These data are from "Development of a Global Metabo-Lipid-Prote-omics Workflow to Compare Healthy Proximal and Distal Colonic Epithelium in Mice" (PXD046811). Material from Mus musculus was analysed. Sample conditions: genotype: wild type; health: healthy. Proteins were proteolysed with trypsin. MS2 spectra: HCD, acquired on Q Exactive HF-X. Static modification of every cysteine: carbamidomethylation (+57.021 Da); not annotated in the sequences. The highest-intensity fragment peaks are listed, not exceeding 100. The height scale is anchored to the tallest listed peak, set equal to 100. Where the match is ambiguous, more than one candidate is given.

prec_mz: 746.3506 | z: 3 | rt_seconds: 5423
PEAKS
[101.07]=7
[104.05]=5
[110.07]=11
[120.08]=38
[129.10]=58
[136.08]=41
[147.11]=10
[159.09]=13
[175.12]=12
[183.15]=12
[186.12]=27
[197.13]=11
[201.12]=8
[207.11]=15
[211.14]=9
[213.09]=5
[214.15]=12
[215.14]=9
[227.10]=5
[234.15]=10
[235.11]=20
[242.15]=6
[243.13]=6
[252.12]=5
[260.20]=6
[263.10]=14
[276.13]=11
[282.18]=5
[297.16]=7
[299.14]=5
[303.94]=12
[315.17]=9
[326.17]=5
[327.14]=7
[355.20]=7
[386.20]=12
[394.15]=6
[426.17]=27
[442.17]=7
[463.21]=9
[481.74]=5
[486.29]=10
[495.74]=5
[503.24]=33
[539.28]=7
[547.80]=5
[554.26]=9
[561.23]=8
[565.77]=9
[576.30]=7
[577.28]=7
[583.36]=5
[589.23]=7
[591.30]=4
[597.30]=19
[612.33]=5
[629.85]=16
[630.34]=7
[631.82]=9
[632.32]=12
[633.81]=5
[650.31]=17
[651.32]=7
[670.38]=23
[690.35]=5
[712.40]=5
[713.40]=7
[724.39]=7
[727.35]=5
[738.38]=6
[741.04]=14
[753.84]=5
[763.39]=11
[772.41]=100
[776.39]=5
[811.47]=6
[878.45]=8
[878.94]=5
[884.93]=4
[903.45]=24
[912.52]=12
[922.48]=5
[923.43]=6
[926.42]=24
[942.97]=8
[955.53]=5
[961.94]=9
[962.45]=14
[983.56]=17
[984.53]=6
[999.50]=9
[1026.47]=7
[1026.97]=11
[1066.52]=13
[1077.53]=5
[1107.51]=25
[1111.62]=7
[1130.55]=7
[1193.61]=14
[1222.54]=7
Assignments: y1 +R 175.12; y4 +PAC 503.24; y4 2+ 252.12; y5 +F 650.31; y6 +L 763.39; y7 +C 923.43; y9 +PS 1107.51; y9 2+ 554.26; y10 +D 1222.54; y12 2+ +HF 753.84; y15 2+ +PFT 926.42; y16 2+ +A 961.94; y17 2+ +E 1026.47; b2 +GK 186.12; b3 +E 315.17; b4 +A 386.20; b10 2+ 565.77; b3-H2O 297.16; imm. H 110.07; imm. F 120.08; y17 2+ 13C 1026.97
Proposed peptide: GKEAPFTHFDPSCLFPACR, 99%
PTMs: only the fixed ones
Formula: C100H145N27O28S2
Calculated monoisotopic mass: 2236.0194 Da
Precursor error: +4.7 ppm
Intensity explained: 25%
Bond coverage: 11 of 18
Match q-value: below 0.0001
Taxon: Mus musculus
Neutral mass: 2236.030 Da